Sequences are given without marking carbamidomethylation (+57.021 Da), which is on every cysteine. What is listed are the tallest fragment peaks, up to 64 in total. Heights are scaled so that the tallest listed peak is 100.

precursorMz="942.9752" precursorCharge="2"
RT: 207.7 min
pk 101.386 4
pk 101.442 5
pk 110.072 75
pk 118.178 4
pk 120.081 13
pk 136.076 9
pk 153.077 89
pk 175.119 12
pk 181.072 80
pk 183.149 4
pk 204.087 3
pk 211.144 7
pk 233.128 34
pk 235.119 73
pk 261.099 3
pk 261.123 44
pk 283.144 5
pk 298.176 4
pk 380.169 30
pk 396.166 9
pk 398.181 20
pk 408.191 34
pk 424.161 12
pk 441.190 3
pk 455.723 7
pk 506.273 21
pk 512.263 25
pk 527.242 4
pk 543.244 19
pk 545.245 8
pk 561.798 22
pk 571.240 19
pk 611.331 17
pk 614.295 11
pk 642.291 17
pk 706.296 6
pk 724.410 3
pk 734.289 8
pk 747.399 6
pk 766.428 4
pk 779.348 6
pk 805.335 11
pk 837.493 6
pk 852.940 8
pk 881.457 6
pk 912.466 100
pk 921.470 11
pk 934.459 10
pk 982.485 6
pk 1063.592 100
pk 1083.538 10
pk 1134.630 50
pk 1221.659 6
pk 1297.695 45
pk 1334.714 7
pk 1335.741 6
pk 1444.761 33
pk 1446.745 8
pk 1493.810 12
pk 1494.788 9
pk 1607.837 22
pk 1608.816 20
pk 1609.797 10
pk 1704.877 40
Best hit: [Carbamyl]-HPYFYAPELLFFAAR, 0.90
Elemental formula: C94H125N21O21
Monoisotopic mass: 1883.9359 Da
Mass error: -0.0 ppm
Explained intensity: 57%
Backbone bonds with an ion: 10 of 14
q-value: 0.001
Measured neutral mass: 1883.936 Da
Order not shown by the fragments: P7-E8, F11-A14
What each peak is:
- imm(H), 110.072
- imm(F), 120.081
- imm(Y), 136.076
- a1, 153.077
- y1, 175.119
- b1, 181.072
- PY-CO internal, 233.128
- PY internal, 261.123
- PYF internal, 408.191
- b3, 441.190
- y5, 611.331
- PYFYA internal, 642.291
- y6, 724.410
- y7, 837.493
- y14++, 852.940
- precursor-NH3++, 934.459
- y9, 1063.592
- y10, 1134.630
- y11, 1297.695
- y12, 1444.761
- y13, 1607.837
- y14, 1704.877

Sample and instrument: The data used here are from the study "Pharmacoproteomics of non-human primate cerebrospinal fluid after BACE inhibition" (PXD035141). Sample species: Macaca mulatta. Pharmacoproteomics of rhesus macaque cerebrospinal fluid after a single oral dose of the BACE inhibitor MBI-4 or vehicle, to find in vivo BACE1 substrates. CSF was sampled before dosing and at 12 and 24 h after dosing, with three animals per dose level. Sample conditions: material: cerebrospinal fluid. Protease used: trypsin. Instrument: Q Exactive (fragmentation by HCD).